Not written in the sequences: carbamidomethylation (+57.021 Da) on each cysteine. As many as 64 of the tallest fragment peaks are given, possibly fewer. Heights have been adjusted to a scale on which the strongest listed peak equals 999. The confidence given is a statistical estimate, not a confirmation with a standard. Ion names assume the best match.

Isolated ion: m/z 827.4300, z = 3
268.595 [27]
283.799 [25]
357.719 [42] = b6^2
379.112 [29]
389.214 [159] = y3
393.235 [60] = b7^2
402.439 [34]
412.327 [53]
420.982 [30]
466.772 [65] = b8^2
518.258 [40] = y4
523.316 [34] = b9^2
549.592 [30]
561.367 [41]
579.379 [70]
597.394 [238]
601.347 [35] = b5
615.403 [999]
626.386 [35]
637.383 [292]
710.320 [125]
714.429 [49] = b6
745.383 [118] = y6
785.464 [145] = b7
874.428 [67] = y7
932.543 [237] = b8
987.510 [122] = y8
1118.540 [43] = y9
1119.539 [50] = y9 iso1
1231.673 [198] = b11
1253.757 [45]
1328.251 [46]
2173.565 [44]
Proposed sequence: RSPFLLAFIADMMLENIENQK
Conf.: confident
Formula: C111H178N28O32S2
Monoisotopic mass: 2479.2603 Da
Share of listed intensity explained: 40%
Bond coverage: 12 of 20
Protein match: Protein farnesyltransferase/geranylgeranyltransferase type-1 subunit alpha (fnta-1, O44501)
Residues: 260-280
Organism: Caenorhabditis elegans
Measured neutral mass: 2479.268 Da
Order not shown by the fragments: R1-L5, A10-D11, N16-I17, N19-K21

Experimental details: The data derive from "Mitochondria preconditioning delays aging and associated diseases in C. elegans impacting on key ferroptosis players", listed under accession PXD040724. organism=Caenorhabditis elegans. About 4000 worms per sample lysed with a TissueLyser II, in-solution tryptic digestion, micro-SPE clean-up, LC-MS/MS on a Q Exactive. The sample: material: whole worms; extract: tryptic digest of worm lysate. The digestion used trypsin. Mass spectrometer used: Q Exactive.